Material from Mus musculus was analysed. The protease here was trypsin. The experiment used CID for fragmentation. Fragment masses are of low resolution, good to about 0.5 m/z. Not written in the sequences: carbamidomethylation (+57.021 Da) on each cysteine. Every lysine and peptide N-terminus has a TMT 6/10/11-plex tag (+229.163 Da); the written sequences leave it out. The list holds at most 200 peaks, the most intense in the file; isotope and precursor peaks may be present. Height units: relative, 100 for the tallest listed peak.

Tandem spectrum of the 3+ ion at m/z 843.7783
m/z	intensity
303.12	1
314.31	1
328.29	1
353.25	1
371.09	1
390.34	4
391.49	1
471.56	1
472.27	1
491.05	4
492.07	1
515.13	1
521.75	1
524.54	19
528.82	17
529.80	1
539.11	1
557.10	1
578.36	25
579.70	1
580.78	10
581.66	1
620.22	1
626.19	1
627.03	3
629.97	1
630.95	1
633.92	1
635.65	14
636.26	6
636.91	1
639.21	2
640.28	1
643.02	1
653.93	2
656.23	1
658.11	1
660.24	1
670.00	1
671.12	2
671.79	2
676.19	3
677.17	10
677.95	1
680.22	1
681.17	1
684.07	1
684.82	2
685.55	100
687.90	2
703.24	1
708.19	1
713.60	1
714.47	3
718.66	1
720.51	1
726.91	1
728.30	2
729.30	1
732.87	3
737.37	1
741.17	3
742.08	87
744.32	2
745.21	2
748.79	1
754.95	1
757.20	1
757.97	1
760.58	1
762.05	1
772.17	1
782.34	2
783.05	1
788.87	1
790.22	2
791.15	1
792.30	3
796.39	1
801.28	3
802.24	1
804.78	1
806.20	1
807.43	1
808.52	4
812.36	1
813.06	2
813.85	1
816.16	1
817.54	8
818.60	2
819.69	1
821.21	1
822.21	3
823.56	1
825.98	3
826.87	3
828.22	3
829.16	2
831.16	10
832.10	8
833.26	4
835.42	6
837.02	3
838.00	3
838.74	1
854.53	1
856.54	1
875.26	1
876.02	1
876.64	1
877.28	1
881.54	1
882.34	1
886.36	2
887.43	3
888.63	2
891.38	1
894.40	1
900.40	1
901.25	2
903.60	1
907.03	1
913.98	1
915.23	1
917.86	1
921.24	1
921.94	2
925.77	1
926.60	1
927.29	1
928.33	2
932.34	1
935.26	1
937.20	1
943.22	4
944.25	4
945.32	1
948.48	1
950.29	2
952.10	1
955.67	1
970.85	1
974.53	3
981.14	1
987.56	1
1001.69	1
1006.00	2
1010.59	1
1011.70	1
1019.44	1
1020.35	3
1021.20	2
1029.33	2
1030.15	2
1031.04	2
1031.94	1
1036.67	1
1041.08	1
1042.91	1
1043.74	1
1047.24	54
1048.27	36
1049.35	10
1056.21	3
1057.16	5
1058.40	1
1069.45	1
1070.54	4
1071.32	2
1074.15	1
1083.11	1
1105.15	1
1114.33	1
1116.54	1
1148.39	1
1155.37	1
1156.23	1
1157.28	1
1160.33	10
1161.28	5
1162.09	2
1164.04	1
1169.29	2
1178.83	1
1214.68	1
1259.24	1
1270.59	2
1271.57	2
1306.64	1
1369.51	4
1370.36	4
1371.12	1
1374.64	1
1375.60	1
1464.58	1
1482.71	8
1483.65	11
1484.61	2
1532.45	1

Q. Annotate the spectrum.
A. 491.05 = y4 | 677.17 = y6 +GE | 950.29 = y8 +LC | 1047.24 = y9 +P | 524.54 = y9^2 | 1160.33 = y10 +L | 580.78 = y10^2 | 822.21 = y15^2 | 901.25 = y17^2 +TG | 886.36 = b6 | 943.22 = b7 +G | 528.82 = b8^2 +L | 578.36 = b9^2 +V | 635.65 = b10^2 +D | 1369.51 = b11 +V | 685.55 = b11^2 | 1482.71 = b12 +L | 742.08 = b12^2 | 790.22 = b13^2 +P | 1070.54 = b18^2 | 676.19 = b11-H2O^2 | 732.87 = b12-H2O^2 | 801.28 = a5 | 492.07 = y4 isotope | 1048.27 = y9 isotope | 1161.28 = y10 isotope | 1370.36 = b11 isotope

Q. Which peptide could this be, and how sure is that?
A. IQQETGGLVDVLPLCGETSQR - 0.99

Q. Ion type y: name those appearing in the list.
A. y4, y6, y8, y9, y10, y15 and y17.

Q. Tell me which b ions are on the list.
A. b6, b7, b8, b9, b10, b11, b12, b13 and b18.

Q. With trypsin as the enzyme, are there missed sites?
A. None present.

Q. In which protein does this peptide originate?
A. Rho guanine nucleotide exchange factor 11 (Arhgef11, Q68FM7), residues 226 to 246.